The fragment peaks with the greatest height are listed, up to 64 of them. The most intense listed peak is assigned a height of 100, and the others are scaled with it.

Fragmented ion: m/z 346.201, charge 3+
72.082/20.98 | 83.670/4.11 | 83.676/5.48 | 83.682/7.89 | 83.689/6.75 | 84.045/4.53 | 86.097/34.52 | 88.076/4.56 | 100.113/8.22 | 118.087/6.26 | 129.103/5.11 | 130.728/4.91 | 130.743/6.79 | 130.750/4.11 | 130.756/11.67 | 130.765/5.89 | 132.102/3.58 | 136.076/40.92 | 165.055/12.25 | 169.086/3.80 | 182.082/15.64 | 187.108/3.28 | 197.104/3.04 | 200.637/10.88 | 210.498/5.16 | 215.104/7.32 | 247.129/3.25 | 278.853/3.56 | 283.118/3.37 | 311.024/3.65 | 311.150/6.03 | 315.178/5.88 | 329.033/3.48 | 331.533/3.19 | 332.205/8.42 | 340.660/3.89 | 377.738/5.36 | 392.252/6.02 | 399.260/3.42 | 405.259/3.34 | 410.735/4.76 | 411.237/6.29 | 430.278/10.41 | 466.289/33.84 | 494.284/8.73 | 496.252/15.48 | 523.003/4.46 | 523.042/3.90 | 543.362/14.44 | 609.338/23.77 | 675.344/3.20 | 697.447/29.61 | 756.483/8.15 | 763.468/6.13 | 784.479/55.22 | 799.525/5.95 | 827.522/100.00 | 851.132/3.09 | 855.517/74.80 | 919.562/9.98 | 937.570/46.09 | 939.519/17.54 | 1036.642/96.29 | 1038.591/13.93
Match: GRTIIRSAY
P(correct): 99%
PTMs: none
Monoisotopic mass: 1035.5825 Da
From protein: DIS3-like exonuclease 1 (DIS3L, Q8TF46)
Location: 578-586
Species: Homo sapiens
Order taken from the database: G1-T3
Peak identities:
- immonium L/I, 86.097
- immonium Y, 136.076
- y1, 182.082
- b2-NH3, 197.104
- b3, 315.178
- b4-NH3, 411.237
- y4, 496.252
- y5, 609.338
- b6, 697.447
- a7, 756.483
- b7, 784.479
- a8, 827.522
- b8, 855.517
Looks chimeric with: VRTHIRVGV, charge 3, m/z 346.22; its peaks: y1 118.087, y4 430.278, b4 494.284, y5 543.362, b6 763.468, b8 919.562, y8 937.570

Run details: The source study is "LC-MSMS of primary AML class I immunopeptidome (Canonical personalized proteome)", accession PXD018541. Sample: Homo sapiens. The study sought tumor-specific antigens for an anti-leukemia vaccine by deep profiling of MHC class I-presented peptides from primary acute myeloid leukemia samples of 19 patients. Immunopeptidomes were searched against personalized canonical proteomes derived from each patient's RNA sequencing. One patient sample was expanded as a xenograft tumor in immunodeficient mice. Recorded for this sample: material: xenograft tumor from NSG mouse; clinical group: acute myeloid leukemia; extract: MHC class I peptides. Peptides analyzed as is, no protease digest. Note that the instrument was Q Exactive HF.